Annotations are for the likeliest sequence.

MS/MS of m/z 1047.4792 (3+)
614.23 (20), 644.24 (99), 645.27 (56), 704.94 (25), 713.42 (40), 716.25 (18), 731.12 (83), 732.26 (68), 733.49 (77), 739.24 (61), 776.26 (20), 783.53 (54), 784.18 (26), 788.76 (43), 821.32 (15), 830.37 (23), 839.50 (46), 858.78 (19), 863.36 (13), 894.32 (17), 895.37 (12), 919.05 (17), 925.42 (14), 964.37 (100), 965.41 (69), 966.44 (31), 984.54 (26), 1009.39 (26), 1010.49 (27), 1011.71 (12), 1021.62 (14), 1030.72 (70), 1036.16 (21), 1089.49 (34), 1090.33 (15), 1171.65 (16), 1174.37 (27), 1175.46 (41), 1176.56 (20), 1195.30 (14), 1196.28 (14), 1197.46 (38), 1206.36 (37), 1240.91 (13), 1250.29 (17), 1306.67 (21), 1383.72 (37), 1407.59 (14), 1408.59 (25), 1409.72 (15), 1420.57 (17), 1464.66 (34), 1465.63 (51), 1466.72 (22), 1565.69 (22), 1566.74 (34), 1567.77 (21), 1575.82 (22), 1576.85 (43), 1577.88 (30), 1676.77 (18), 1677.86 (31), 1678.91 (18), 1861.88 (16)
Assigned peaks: 644.24 -> y5; 731.12 -> y6; 894.32 -> y7; 1009.39 -> y8; 1195.30 -> y10; 1407.59 -> y12; 1464.66 -> y13; 1565.69 -> y14; 783.53 -> y14++; 776.26 -> b5; 863.36 -> b6; 964.37 -> b7; 1575.82 -> b13; 788.76 -> b13++; 1676.77 -> b14; 895.37 -> y7 isotope; 965.41 -> b7 isotope
Best candidate: (tmt)-MSAQESTPIMNGVTGPDGEDYSPWADR
Estimated confidence: 0.90
Molecular formula: C130[13C]4H203N34[15N]O48S2
Precursor error: +2.9 ppm
Share of listed intensity explained: 32%
Protein: BAR/IMD domain-containing adapter protein 2 (BAIAP2, Q9UQB8)
Taxon: Homo sapiens
Precursor neutral mass: 3139.416 Da
Stretches of unproven order: M1-E5, P8-V13, P16-D17, G18-E19, P23-R27

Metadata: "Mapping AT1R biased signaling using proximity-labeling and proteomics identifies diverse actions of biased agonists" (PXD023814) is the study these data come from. Sample organism: Homo sapiens. Experimental condition: material: cells (streptavidin-enriched proximity-labeled proteins); genotype: doxycycline-inducible AT1R-APEX overexpression; extract: biotin-streptavidin enrichment; method: TMT multiplexed labeling, Orbitrap. Proteins were proteolysed with trypsin. Precursor fragmentation: CID. MS2 resolution: low (0.5 m/z tolerance).